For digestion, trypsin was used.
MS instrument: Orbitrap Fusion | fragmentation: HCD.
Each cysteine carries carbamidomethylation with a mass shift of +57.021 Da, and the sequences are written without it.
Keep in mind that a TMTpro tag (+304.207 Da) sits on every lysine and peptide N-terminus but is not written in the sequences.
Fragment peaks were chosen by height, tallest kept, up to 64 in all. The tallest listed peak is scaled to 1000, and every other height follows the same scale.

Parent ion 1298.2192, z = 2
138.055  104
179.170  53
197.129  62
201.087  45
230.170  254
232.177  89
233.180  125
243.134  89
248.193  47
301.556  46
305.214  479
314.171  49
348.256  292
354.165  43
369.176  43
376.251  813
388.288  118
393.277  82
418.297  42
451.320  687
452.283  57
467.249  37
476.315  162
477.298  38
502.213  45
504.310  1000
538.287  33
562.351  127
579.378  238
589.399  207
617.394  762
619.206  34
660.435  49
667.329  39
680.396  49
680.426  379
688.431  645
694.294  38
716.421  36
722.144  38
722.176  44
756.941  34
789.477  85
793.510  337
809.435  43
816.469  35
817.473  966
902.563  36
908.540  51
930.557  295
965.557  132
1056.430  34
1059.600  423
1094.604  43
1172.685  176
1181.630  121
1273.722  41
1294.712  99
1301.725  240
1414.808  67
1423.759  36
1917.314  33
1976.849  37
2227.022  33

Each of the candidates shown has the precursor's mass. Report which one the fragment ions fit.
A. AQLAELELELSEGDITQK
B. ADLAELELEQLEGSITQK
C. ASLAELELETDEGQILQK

Which one? A, AQLAELELELSEGDITQK. Matched fragment ions of the b and y series: 20 for A, 5 for B and 3 for C.

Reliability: 99%
What each peak is: 201.087 (internal AE), 243.134 (internal EL), 305.214 (intact tag), 314.171 (internal LAE), 348.256 (a1), 376.251 (b1), 451.320 (y1), 476.315 (a2), 504.310 (b2), 562.351 (y2-NH3), 579.378 (y2), 589.399 (a3), 617.394 (b3), 660.435 (a4), 680.426 (y3), 688.431 (b4), 789.477 (a5), 793.510 (y4), 817.473 (b5), 902.563 (a6), 908.540 (y5), 930.557 (b6), 965.557 (y6), 1059.600 (b7), 1094.604 (y7), 1172.685 (b8), 1181.630 (y8), 1294.712 (y9), 1301.725 (b9), 1414.808 (b10), 1423.759 (y10)